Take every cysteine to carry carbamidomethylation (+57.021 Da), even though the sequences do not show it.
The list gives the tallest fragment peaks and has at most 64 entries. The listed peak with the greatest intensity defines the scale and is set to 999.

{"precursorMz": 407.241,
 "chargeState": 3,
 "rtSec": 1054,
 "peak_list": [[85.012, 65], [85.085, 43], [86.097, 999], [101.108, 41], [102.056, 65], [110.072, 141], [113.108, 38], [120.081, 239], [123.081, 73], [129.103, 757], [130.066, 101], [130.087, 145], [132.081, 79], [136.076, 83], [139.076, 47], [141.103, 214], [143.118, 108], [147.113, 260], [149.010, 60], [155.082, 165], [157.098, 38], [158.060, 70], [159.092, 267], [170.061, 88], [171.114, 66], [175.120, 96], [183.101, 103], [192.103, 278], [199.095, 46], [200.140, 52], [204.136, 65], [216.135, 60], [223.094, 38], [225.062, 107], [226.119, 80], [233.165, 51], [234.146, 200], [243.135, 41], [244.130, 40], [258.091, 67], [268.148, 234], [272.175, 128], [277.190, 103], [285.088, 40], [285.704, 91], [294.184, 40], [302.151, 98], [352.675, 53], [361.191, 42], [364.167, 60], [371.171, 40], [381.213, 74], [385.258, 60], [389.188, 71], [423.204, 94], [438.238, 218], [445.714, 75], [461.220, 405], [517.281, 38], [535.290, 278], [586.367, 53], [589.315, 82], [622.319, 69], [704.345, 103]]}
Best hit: KKIEVSPGFSK
How sure: 99%
Mods: none; Explained intensity: 49%; Cleavages seen: 7 of 10; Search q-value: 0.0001; Organism: Kuenenia stuttgartiensis
Peak annotations: y1 at 147.113; y2 at 234.146; y3 at 381.213; y4 at 438.238; y5 at 535.290; y5++ at 268.148; y6 at 622.319; b2++ at 129.103; y1-NH3 at 130.087; y2-H2O at 216.135; y5-H2O at 517.281; a1 at 101.108; internal PG at 155.082; internal IE at 243.135; internal PGF at 302.151; imm(L/I) at 86.097; imm(E) at 102.056; imm(F) at 120.081

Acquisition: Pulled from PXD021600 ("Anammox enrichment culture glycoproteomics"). Species in the dataset: Candidatus Kuenenia stuttgartensis and Candidatus Brocadia sapporoensis. The sample: material: enrichment culture biomass. Digested with trypsin. Fragmentation: HCD; instrument: Q Exactive.